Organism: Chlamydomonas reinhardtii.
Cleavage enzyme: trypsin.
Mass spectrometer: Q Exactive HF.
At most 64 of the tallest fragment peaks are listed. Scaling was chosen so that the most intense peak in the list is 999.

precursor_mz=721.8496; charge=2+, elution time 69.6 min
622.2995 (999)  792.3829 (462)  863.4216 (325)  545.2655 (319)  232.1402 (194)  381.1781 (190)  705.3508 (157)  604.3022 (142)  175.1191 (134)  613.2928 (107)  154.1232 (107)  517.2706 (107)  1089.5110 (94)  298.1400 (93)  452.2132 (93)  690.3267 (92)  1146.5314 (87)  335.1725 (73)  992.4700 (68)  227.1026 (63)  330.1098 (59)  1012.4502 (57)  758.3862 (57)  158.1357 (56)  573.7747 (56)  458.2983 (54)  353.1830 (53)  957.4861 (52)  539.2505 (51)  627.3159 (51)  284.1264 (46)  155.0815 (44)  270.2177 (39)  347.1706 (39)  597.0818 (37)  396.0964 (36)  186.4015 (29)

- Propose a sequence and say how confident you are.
  QAPGPEASTSGLDGR
Assignment confidence: confident, 99%
Could also be: none close

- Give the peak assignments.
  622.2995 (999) [y13++]  792.3829 (462) [y8]  863.4216 (325) [y9]  545.2655 (319) [y11++]  232.1402 (194) [y2]  381.1781 (190) [int PGPE]  705.3508 (157) [y7]  604.3022 (142) [y6]  175.1191 (134) [y1]  613.2928 (107) [y13-H2O++]  154.1232 (107) [?]  517.2706 (107) [y5]  1089.5110 (94) [y11]  298.1400 (93) [int PEA]  452.2132 (93) [int PGPEA]  690.3267 (92) [?]  1146.5314 (87) [y12]  335.1725 (73) [?]  992.4700 (68) [y10]  227.1026 (63) [int PE]  330.1098 (59) [?]  1012.4502 (57) [?]  758.3862 (57) [?]  158.1357 (56) [?]  573.7747 (56) [y12++]  458.2983 (54) [?]  353.1830 (53) [y7++]  957.4861 (52) [?]  539.2505 (51) [?]  627.3159 (51) [?]  284.1264 (46) [int GPE]  155.0815 (44) [int PG]  270.2177 (39) [?]  347.1706 (39) [y3]  597.0818 (37) [?]  396.0964 (36) [?]  186.4015 (29) [?]